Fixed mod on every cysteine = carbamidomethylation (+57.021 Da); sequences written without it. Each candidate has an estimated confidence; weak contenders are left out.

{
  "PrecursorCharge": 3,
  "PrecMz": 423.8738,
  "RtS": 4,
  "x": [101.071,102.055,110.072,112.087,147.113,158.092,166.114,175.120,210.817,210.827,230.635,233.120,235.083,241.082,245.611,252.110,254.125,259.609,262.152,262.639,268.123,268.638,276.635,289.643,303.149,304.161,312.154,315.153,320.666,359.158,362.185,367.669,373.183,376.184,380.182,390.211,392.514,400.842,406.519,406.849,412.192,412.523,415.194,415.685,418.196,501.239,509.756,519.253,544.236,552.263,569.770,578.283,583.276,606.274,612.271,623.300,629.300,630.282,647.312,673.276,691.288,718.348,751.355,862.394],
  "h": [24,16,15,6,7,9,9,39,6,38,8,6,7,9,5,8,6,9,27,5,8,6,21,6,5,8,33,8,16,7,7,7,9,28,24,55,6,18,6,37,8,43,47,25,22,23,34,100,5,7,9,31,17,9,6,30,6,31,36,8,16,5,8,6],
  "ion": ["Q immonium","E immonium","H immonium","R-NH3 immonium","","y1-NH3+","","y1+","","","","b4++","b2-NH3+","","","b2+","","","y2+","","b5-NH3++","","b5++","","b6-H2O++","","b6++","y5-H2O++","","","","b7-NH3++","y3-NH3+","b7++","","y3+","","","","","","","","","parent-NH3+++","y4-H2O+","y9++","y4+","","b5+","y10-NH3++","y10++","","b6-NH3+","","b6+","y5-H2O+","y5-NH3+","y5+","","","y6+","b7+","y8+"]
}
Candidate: NHRGSAQEQSR
Probability: 99%
Mods: none
Chemical formula: C48H80N22O19
Calculated mass: 1268.5970 Da
Mass error: +2.0 ppm
Intensity explained: 62%
Backbone bonds with an ion: 10 of 10
Protein match: Filaggrin (FLG, P20930)
Taxon: Homo sapiens
Observed mass: 1268.600 Da

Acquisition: Material from Homo sapiens was analysed. Conditions of this sample: material: stimulated saliva; extract: LysC and trypsin digest; method: nano-LC C18 reversed phase, Q Exactive HF, top12 DDA HCD. The digesting enzyme was trypsin. Note that fragmentation was by HCD.